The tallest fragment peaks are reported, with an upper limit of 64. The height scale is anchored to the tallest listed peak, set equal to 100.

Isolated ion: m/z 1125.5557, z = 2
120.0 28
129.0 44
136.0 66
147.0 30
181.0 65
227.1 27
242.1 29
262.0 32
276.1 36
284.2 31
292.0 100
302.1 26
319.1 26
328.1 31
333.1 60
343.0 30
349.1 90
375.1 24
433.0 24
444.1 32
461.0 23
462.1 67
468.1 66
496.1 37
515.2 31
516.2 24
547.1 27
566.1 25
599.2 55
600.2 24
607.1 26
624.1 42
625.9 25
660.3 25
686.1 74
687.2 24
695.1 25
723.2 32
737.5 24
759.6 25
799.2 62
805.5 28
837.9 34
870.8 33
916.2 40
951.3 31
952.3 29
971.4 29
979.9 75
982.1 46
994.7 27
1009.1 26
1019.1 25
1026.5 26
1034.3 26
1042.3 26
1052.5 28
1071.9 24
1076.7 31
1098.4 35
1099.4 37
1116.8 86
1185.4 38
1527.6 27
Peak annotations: 292.0 b2, 349.1 b3, 1116.8 p-H2O++, 979.9 y18++, 686.1 y6, 462.1 y4, 799.2 y7, 599.2 y5, 129.0 y1-H2O, 624.1 b5, 1185.4 y11, 496.1 b4, 1098.4 y10, 723.2 b6, 262.0 y2, 951.3 b8, 147.0 y1, 1052.5 b19++, 120.0 immonium F, 1527.6 y14, 607.1 b5-NH3, 695.1 a6, 600.2 y5 isotope, 375.1 y3, 687.2 y6 isotope
Top candidate: YQGFQVDINSGLELSHSLDK
Estimated probability: 0.99
Theoretical neutral mass: 2249.0964 Da; Precursor error: +0.2 ppm; Matched intensity: 47%; Cleavages seen: 15 of 19; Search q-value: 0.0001

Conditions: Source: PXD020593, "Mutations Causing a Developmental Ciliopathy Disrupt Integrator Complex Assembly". Species listed for the study: Drosophila melanogaster and Homo sapiens. The digestion used trypsin. Acquisition was done on Orbitrap Fusion. Fragment m/z values are accurate only to about 0.5.